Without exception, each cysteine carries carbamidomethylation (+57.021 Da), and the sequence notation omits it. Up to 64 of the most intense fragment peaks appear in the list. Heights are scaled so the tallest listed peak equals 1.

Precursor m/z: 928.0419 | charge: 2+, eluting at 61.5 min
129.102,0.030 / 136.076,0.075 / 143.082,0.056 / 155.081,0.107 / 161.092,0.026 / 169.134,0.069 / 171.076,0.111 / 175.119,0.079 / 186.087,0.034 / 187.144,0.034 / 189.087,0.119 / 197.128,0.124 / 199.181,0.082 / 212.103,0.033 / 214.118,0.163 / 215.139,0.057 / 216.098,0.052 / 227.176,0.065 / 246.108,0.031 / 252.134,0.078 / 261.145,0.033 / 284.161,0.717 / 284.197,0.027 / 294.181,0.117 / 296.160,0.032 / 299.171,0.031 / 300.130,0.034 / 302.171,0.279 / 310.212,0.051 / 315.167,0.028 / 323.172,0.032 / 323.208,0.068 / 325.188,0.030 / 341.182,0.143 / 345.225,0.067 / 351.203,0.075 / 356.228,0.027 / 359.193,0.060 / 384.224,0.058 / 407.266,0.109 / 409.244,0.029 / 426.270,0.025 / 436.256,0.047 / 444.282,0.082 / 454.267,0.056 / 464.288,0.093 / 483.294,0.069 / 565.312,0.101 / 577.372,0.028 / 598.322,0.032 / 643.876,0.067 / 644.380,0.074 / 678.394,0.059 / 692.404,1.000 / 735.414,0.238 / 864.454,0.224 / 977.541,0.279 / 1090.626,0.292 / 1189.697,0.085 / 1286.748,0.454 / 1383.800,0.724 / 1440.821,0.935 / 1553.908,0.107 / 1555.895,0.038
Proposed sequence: STLLGPPVLLEGLGYGLR, very high, 99%
Calculated mass: 1854.0615 Da
Backbone bonds with an ion: 14 of 17
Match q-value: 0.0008
Precursor neutral mass: 1854.069 Da
Cleavage: one end was not made by the enzyme
Fragment ions:
175.119 y(1)+ +R
345.225 y(3)+ +GL
565.312 y(5)+ +GY
678.394 y(6)+ +L
735.414 y(7)+ +G
864.454 y(8)+ +E
977.541 y(9)+ +L
1090.626 y(10)+ +L
1189.697 y(11)+ +V
1286.748 y(12)+ +P
643.876 y(12)++
1383.800 y(13)+ +P
692.404 y(13)++
1440.821 y(14)+ +G
1553.908 y(15)+ +L
189.087 b(2)+ +ST
302.171 b(3)+ +L
171.076 b(2)-H2O+
284.161 b(3)-H2O+
454.267 b(5)-H2O+
161.092 a(2)+
155.081 internal-GP
169.134 internal-PV-CO
187.144 internal-TL-CO
197.128 internal-PV
199.181 internal-LL-CO
215.139 internal-TL
227.176 internal-LL
252.134 internal-GPP
284.197 internal-LLG
294.181 internal-PPV
310.212 internal-PVL
351.203 internal-GPPV
407.266 internal-PPVL
136.076 imm(Y)
644.380 y(12)++ isotope

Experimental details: Experimental condition: organism: SEM1b microbial consortium (Ruminiclostridium thermocellum, Coprothermobacter proteolyticus, Methanothermobacter thermautotrophicus and others); material: cells from culture; medium: spruce cellulose medium; time: 38 h. The digest was prepared with trypsin. Precursors were fragmented using HCD; instrument: Q Exactive.